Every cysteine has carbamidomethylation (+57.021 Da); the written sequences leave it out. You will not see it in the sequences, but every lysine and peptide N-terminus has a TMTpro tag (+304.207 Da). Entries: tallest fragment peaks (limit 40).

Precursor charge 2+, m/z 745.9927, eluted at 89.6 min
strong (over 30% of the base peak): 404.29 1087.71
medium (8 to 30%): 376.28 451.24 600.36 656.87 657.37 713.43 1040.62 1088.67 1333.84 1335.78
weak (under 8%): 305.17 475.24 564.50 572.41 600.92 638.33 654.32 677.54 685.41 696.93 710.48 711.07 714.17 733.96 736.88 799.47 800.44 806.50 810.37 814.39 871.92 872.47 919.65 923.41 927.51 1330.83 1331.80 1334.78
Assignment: VPAIELLK 0.99
Modifications: only the fixed ones
Calculated mass: 1489.9729 Da
Error: -1.4 ppm
Cleavages seen: 6 of 7
Source protein: Phytoene desaturase (KY5_7047c, A0A291QKT9)
Position in protein: 572-579
Taxon: Streptomyces formicae
Residues the ladder does not order: P2-A3
Peak assignments: 1087.71 (y(7)+) | 404.29 (b(1)+) | 451.24 (y(1)+) | 1088.67 (y(7)+ iso1) | 376.28 (a(1)+) | 1040.62 (b(7)+) | 564.50 (y(2)+) | 677.54 (y(3)+) | 806.50 (y(4)+) | 572.41 (b(3)+) | 919.65 (y(5)+) | 685.41 (b(4)+) | 927.51 (b(6)+) | 814.39 (b(5)+)

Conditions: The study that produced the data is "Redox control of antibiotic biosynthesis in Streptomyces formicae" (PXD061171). organism=Streptomyces formicae. Experimental condition: material: whole-cell biomass; medium: SFM agar; time: 5 days growth. The protein sample was treated with trypsin for digestion. The peptide ions were fragmented by CID; the mass spectrometer was Orbitrap Eclipse. Fragment m/z values are accurate only to about 0.5.